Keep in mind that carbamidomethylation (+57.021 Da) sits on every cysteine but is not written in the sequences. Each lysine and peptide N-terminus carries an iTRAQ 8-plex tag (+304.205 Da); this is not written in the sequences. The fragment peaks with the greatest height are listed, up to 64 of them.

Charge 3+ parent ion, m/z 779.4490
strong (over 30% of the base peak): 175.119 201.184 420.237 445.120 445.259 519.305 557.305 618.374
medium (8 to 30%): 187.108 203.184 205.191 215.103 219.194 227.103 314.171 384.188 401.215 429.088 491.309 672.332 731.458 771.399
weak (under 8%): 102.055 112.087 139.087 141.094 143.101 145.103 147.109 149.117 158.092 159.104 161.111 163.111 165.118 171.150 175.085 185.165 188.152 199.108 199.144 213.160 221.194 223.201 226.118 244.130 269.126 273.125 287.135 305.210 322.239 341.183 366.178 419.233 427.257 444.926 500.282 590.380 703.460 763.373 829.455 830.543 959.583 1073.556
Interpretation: DVVIVESSKVDGVPER, near certain
Monoisotopic mass: 2335.3208 Da
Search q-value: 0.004
Protein match: Chromatin assembly factor 1 subunit A (Chaf1a, A0ABK0LHP5)
Position in protein: 540-555
Observed mass: 2335.325 Da
Stretches of unproven order: S7-K9, P14-E15
Ion assignments:
m/z 102.055: Imm-E
m/z 112.087: Imm-R-17
m/z 158.092: y1-17
m/z 171.150: int. VV-28
m/z 175.119: y1
m/z 185.165: int. VI-28
m/z 187.108: int. VD-28
m/z 199.108: int. PE-28
m/z 199.144: int. VV
m/z 213.160: int. VI
m/z 215.103: int. VD
m/z 227.103: int. PE
m/z 287.135: y2-17
m/z 305.210: cleaved tag
m/z 384.188: y3-17
m/z 401.215: y3
m/z 420.237: b1
m/z 491.309: a2
m/z 500.282: y4
m/z 519.305: b2
m/z 557.305: y5
m/z 590.380: a3
m/z 618.374: b3
m/z 672.332: y6
m/z 703.460: a4
m/z 731.458: b4
m/z 771.399: y7
m/z 830.543: b5
m/z 959.583: b6

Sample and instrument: The sample was taken from Rattus rattus. Rat INS-1E insulinoma cells were treated with palmitate or thapsigargin over a time course (0, 4, 16, 24 h) in biological duplicate, each set labelled with iTRAQ 8-plex. The study maps the beta-cell proteome response to lipotoxicity and ER stress. Sample conditions: material: INS-1E insulinoma cells; strain: INS-1E. Proteins were subjected to digestion with trypsin. Acquisition details: instrument LTQ Orbitrap Velos, fragmentation HCD.